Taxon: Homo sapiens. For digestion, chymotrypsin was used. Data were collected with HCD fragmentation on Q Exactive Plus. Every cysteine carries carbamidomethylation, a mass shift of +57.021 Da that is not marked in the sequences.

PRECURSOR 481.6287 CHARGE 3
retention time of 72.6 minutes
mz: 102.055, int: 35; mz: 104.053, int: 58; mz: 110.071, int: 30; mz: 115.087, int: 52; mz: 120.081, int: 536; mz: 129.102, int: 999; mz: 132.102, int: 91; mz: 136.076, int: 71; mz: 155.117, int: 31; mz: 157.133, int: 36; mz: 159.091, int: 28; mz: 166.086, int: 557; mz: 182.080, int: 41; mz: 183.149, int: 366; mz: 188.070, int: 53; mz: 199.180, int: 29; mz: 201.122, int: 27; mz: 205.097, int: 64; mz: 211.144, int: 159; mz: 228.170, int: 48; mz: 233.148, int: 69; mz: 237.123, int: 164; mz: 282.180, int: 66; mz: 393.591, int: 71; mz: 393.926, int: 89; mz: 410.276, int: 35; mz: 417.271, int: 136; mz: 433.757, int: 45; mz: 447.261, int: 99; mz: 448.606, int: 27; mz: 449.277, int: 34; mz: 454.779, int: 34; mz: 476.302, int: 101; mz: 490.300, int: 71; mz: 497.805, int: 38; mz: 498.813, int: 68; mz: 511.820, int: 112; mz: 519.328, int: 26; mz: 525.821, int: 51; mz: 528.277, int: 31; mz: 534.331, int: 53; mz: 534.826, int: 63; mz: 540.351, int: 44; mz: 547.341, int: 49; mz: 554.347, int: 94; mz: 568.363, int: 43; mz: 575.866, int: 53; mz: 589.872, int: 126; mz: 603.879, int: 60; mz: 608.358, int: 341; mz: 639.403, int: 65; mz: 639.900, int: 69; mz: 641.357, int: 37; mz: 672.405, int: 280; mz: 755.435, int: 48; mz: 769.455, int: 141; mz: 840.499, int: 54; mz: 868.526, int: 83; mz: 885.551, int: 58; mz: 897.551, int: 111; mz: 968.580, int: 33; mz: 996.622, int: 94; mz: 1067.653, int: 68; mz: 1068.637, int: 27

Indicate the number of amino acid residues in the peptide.
A total of 12 residues.

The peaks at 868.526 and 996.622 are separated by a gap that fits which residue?
Observed difference: 128.096. Matching residue: lysine (K). Residue mass: 128.095.

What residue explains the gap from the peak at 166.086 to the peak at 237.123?
The observed gap, 71.037, agrees with the residue mass of alanine (A), 71.037.

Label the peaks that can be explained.
166.086 y1
237.123 y2
447.261 y4
608.358 y10++
672.405 y11++
448.606 y11+++
228.170 b2
755.435 b6
868.526 b7
996.622 b8
498.813 b8++
547.341 b9++
603.879 b10++
639.403 b11++
211.144 b2-NH3
490.300 b8-NH3++
282.180 PIA internal
410.276 KPIA internal
528.277 LREE internal
102.055 immonium E
120.081 immonium F
639.900 b11++ iso1

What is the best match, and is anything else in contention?
VKLREELKPIAF
Match confidence: 99%
Next best: n/a